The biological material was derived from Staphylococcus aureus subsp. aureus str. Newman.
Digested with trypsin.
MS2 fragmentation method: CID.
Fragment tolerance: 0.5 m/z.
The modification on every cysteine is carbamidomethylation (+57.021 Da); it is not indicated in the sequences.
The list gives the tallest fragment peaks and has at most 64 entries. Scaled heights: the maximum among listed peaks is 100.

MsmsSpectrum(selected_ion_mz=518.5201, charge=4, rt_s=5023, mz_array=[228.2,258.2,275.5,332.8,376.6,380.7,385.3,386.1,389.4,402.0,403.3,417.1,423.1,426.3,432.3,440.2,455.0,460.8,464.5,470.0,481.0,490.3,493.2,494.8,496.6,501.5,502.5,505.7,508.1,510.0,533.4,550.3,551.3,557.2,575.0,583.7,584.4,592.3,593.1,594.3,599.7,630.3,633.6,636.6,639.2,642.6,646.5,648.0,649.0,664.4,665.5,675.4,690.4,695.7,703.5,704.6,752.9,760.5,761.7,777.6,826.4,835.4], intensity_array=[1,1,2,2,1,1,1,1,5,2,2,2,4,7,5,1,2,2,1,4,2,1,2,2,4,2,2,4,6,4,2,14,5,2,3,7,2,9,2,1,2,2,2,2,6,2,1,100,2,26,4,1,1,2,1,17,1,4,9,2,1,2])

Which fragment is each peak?
b10^2+ 648.0
y5 664.4
b11^2+ 704.6
y4 550.3
b12^2+ 761.7
b3 389.4
y4 13C 551.3
y5 13C 665.5
y6-NH3 760.5
y5^2+ 332.8
y3 403.3

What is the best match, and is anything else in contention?
KLFDEFRETQINFQQK - very high